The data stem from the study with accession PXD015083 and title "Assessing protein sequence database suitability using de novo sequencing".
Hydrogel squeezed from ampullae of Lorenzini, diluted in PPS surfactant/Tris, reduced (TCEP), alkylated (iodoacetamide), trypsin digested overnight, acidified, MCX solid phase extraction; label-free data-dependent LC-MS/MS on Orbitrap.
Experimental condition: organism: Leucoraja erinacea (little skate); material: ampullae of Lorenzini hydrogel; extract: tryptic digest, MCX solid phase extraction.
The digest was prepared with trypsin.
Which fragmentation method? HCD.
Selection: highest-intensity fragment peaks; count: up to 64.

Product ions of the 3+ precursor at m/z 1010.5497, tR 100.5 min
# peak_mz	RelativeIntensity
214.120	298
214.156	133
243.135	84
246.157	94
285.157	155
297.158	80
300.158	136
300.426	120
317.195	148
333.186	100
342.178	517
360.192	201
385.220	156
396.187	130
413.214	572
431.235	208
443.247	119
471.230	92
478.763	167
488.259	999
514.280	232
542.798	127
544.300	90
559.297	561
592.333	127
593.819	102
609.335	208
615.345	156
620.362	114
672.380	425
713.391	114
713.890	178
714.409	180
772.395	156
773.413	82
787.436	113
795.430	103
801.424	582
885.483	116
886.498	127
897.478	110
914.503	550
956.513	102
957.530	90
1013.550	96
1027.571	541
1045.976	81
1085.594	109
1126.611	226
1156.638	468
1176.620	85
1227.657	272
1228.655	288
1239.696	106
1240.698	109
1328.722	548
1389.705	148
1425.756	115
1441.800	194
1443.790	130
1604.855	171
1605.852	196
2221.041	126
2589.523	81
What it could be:
1. (cam)-VGAGAPVYLAAVLWYLTAEILELAGNAAR (likely)
Precursor neutral mass: 3028.627 Da
Peaks accounted for: 214.120 (b2), 243.135 (int(EI)), 246.157 (y2), 285.157 (b3), 297.158 (int(AGAP)), 317.195 (y3), 342.178 (b4), 360.192 (int(PVY)), 385.220 (a5), 413.214 (b5), 431.235 (y4), 471.230 (y5-17), 488.259 (y5), 559.297 (y6), 609.335 (b7), 672.380 (y7), 772.395 (b8), 801.424 (y8), 885.483 (b9), 897.478 (y9-17), 914.503 (y9), 956.513 (b10), 1027.571 (b11), 1126.611 (b12), 1156.638 (y11), 1227.657 (y12), 1228.655 (y12 13C), 1239.696 (b13), 1240.698 (b13 13C), 1328.722 (y13), 1441.800 (y14), 1604.855 (y15), 1605.852 (y15 13C)